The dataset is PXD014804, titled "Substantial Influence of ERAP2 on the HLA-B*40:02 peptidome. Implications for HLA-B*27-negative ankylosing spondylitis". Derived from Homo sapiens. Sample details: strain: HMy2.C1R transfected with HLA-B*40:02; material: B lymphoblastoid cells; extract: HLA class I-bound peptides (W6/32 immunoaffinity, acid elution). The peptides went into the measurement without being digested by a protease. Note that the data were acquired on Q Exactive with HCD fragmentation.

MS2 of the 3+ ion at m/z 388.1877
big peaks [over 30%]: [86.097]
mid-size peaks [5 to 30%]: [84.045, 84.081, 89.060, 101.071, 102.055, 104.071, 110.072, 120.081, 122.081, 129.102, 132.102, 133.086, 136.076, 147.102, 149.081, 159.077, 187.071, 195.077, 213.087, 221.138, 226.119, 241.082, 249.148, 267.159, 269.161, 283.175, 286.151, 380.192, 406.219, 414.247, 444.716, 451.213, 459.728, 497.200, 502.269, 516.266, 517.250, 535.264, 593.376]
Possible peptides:
1. QEQEIEHHL, probability 99%
Error: -0.2 ppm
Explained intensity: 50%
Bonds covered: 4 of 8
Ion assignments: 84.045 E-H2O immonium; 86.097 L/I immonium; 101.071 a(1); 102.055 E immonium; 110.072 H immonium; 132.102 y(1); 241.082 b(2)-NH3; 269.161 y(2); 380.192 y(6)-H2O++; 406.219 y(3); 444.716 y(7)-NH3++; 497.200 b(4)-H2O; 517.250 y(4)-H2O; 535.264 y(4)